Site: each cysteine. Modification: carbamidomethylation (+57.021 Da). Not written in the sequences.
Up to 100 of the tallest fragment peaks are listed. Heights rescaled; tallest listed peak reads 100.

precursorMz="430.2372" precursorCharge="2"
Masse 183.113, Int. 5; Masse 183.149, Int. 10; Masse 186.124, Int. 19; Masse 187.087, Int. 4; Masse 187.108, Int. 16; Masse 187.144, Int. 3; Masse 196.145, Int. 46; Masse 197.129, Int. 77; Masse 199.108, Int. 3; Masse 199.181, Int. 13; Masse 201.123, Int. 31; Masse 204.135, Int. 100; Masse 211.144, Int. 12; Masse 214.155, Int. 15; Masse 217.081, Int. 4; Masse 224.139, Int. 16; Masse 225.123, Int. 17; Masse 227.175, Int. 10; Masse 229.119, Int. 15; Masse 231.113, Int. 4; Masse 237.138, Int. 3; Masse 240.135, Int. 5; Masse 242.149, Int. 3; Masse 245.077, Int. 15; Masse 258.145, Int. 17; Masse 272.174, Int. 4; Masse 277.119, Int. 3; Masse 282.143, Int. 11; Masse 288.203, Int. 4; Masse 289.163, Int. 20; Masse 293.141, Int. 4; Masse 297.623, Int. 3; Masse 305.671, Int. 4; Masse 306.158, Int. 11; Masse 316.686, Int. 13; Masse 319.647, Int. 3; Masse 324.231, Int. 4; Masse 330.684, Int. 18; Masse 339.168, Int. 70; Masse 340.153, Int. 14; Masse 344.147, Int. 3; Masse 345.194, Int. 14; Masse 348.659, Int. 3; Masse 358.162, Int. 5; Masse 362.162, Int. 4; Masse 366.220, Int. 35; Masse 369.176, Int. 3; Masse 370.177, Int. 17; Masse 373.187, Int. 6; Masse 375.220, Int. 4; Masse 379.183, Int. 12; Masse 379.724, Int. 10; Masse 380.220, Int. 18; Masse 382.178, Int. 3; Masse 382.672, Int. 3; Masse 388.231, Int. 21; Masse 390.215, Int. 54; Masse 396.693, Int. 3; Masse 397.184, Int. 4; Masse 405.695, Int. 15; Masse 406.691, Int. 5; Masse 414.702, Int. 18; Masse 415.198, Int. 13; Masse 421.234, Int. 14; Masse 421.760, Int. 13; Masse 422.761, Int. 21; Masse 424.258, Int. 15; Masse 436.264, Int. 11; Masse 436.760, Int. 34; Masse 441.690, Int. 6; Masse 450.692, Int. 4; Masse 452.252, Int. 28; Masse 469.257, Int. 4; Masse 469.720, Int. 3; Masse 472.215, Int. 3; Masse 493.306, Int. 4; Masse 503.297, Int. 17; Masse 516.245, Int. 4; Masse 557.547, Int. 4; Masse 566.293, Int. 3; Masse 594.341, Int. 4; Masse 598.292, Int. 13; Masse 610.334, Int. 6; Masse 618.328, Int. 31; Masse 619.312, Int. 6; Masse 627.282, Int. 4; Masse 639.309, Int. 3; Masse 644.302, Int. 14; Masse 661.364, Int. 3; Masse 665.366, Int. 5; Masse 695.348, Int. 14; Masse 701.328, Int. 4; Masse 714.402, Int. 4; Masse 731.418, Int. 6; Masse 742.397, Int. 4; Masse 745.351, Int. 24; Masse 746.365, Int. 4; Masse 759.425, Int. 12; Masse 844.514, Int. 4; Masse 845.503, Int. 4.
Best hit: QLDLWGK
Confidence in the match: 95%
Modifications: none
Calculated monoisotopic mass: 858.4600 Da
Error: -0.1 ppm
Explained intensity: 36%
Order not shown by the fragments: G6-K7
Fragment assignments: 204.14 = y2, 390.22 = y3, 503.30 = y4, 618.33 = y5, 731.42 = y6, 242.15 = b2, 186.12 = y2-H2O, 187.11 = y2-NH3, 373.19 = y3-NH3, 224.14 = b2-H2O, 225.12 = b2-NH3, 339.17 = b3-H2O, 340.15 = b3-NH3, 452.25 = b4-H2O, 639.31 = b5-NH3, 695.35 = b6-H2O, 214.16 = a2, 421.23 = precursor-H2O²⁺, 415.20 = int(DLW)

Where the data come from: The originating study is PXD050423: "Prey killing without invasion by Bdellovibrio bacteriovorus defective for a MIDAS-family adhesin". Experimental condition: organism: Escherichia coli prey with Bdellovibrio bacteriovorus predator; strain: B. bacteriovorus HD100 Δbd0875 on E. coli S17-1; material: empty bdelloplasts enriched by Percoll gradient; genotype: predator deletion of bd0875 (MIDAS adhesin). The proteins had been digested by trypsin. Instrument = Q Exactive; fragmentation = HCD.